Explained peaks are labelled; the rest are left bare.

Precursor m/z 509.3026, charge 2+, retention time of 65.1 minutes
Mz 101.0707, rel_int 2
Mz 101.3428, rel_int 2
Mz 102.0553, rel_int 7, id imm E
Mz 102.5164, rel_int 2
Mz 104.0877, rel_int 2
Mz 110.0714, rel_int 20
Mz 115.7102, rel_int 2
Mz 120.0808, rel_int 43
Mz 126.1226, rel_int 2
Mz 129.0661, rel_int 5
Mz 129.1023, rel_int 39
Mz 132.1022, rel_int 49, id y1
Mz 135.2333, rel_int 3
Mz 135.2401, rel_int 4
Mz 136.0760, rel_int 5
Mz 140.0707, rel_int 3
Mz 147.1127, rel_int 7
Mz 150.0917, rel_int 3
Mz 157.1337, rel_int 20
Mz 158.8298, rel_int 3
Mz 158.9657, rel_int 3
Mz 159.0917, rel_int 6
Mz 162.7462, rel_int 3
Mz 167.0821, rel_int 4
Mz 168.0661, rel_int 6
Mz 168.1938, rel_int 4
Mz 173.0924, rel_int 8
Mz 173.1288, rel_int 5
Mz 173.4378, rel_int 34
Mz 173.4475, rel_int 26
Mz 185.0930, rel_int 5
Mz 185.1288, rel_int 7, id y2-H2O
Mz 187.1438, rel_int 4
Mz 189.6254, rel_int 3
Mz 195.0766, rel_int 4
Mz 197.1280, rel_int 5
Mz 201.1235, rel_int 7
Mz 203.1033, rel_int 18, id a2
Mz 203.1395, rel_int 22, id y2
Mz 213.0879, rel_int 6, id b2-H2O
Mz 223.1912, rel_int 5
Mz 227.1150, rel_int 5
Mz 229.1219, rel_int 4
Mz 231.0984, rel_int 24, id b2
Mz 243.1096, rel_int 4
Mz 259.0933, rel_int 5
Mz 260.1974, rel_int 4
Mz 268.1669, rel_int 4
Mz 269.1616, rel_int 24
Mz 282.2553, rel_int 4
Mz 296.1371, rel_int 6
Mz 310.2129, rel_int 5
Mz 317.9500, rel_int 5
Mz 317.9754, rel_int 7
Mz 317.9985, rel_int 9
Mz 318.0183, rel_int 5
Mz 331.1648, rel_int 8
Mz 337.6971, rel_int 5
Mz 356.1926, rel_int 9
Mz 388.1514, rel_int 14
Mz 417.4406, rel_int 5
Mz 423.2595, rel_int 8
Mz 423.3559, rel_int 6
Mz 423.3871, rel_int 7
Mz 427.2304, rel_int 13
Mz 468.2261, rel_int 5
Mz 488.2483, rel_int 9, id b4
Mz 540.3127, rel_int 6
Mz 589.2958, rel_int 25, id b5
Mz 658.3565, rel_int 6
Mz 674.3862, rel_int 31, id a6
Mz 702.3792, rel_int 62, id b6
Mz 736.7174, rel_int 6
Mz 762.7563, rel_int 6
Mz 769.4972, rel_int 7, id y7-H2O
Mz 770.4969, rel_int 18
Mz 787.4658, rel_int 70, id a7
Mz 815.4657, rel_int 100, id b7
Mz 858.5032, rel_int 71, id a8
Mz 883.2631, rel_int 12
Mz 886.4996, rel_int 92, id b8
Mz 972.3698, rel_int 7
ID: TETRTLLAI
Certainty: confident
Modified residues: none
Elemental formula: C44H80N12O15
Monoisotopic mass: 1016.5866 Da
Share of listed intensity explained: 53%
Source protein: Angiomotin-like protein 2 (AMOTL2, Q9Y2J4)
Location: 26-34
Precursor neutral mass: 1016.591 Da
Residues whose order the peaks leave open: T1-E2, T3-R4

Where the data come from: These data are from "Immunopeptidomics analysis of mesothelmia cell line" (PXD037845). Sampled organism(s): Homo sapiens. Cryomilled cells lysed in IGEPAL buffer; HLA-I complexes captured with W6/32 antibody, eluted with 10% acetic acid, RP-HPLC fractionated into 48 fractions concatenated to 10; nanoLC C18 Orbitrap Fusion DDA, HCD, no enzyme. Prep note: protease digestion skipped. The instrument was Orbitrap Fusion.